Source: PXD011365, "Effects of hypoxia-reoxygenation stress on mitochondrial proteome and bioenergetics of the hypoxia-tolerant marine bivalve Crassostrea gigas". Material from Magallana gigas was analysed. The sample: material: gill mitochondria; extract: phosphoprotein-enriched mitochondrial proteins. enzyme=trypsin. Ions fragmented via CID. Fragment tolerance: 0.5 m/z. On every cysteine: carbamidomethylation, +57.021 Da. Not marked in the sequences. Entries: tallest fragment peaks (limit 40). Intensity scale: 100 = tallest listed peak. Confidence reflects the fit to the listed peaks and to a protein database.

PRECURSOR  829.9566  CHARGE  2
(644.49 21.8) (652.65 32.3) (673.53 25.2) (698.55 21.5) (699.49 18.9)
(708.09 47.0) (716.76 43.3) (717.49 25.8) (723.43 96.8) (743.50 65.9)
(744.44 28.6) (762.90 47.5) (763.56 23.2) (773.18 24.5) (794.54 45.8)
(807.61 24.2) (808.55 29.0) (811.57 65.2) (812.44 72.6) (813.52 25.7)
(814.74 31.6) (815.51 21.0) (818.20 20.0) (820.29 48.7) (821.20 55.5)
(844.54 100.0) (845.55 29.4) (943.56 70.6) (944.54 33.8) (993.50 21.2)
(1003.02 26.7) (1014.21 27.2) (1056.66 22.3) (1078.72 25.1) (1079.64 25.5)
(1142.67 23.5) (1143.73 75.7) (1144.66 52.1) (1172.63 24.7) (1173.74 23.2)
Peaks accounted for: y6+ = 743.50, y7+ = 844.54, y8+ = 943.56, y9+ = 1056.66, y10+ = 1143.73, y11++ = 652.65, b10+ = 1142.67, p-H2O++ = 821.20, y6+ M+1 = 744.44, y7+ M+1 = 845.55, y8+ M+1 = 944.54, y10+ M+1 = 1144.66
Sequences that fit:
- ILECSLVTPEELKK (99%)
Modifications: only the fixed ones | Precursor mass error: +1.6 ppm | Bonds covered: 7 of 13 | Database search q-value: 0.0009 | Residues the ladder does not order: I1-E3, P9-E10, E11-K14